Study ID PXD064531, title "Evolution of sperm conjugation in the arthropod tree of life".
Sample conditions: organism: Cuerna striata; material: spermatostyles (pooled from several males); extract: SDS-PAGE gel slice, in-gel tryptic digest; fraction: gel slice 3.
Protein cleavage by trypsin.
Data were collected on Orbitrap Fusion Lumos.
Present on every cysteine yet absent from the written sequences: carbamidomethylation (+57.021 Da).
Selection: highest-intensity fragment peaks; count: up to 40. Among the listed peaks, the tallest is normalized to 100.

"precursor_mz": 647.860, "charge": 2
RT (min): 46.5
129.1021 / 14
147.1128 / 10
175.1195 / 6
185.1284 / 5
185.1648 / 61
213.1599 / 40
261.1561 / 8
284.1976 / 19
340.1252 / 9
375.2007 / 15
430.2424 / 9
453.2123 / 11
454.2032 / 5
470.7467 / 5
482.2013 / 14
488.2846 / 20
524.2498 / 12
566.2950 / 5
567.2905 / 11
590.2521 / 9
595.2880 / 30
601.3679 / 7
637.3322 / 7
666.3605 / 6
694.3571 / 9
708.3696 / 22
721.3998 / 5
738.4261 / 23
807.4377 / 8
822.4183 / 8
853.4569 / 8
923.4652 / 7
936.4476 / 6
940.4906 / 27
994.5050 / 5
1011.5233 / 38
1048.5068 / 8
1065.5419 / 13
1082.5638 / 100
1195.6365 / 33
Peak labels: y1 +K = 147.1128, y2 +N = 261.1561, y3 +N = 375.2007, y4 +I = 488.2846, y5 +I = 601.3679, y6 +H = 738.4261, y7 +D = 853.4569, y8 +S = 940.4906, y8^2+ = 470.7467, y9 +A = 1011.5233, y10 +A = 1082.5638, y11 +L = 1195.6365, b2 +VL = 213.1599, b3 +A = 284.1976, b7 = 694.3571, b8 +I = 807.4377, y1-H2O = 129.1021, y6-NH3 = 721.3998, y8-NH3 = 923.4652, y9-NH3 = 994.5050, y10-NH3 = 1065.5419, b11-NH3^2+ = 566.2950, a2 = 185.1648, a7 = 666.3605, internal LA = 185.1284, internal SDH = 340.1252, internal SDHI = 453.2123
Assignment: VLAASDHIINNK
Conf.: 0.99
Monoisotopic mass: 1293.7041 Da
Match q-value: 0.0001
Stretches of unproven order: none